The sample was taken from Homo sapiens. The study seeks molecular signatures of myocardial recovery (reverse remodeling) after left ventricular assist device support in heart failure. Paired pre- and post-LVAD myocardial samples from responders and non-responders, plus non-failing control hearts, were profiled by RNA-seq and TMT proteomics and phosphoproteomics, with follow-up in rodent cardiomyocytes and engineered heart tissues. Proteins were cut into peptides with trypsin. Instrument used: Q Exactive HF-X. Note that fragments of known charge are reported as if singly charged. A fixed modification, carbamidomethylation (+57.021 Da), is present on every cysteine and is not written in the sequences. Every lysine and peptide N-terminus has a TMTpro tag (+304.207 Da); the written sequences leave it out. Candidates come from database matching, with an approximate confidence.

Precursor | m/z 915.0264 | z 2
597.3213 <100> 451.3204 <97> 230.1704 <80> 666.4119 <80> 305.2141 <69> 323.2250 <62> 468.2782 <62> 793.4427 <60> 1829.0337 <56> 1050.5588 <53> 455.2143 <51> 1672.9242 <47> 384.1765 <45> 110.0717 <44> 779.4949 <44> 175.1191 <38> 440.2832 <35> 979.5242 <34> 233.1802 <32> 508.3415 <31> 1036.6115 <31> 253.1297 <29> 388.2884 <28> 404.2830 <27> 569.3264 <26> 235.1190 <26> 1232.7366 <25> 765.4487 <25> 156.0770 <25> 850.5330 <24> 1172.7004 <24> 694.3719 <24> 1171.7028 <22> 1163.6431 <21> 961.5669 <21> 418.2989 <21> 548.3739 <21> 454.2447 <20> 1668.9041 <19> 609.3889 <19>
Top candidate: YEPVWAIGTGK
Conf.: 0.99
PTMs: only the fixed ones
Elemental formula: C74[13C]14H135N15[15N]4O22
Calculated monoisotopic mass: 1828.0380 Da
Share of listed intensity explained: 55%
Backbone bonds with an ion: 10 of 10
Neutral mass: 1828.038 Da
Cleavage: one end was not made by the enzyme
Order taken from the database: none
Fragment assignments:
- y_1, 451.3204
- y_2, 508.3415
- y_3, 609.3889
- y_4, 666.4119
- y_5, 779.4949
- y_6, 850.5330
- y_7, 1036.6115
- y_9, 1232.7366
- b_1, 468.2782
- b_2, 597.3213
- b_3, 694.3719
- b_4, 793.4427
- b_5, 979.5242
- b_6, 1050.5588
- b_7, 1163.6431
- a_1, 440.2832
- a_2, 569.3264
- a_4, 765.4487
- internal-PVWA, 454.2447
- intact tag, 305.2141